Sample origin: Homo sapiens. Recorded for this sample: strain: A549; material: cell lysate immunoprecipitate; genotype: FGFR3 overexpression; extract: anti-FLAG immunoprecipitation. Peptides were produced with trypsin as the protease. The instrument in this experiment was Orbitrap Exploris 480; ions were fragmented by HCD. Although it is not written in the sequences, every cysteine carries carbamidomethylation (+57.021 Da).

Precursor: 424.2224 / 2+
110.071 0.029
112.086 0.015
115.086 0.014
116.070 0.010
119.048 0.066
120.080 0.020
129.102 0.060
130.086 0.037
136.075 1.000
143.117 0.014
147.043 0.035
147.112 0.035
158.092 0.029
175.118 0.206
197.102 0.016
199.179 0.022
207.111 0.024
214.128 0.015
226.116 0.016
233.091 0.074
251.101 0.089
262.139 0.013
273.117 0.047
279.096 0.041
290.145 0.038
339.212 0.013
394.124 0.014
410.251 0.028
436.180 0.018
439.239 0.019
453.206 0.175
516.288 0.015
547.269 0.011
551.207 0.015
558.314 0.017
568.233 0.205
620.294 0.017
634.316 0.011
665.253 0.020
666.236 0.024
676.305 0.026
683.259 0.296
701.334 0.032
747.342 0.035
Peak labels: 112.086 -> imm R-17 | 120.080 -> imm F | 129.102 -> y1-18 | 130.086 -> y1-17 | 147.112 -> y1 | 197.102 -> b2-17 | 214.128 -> b2 | 262.139 -> y2 | 439.239 -> b4 | 634.316 -> y5 | 701.334 -> b6
Interpretation: GRPQFDK
ID confidence: 45%
Competing matches: anything else [55%]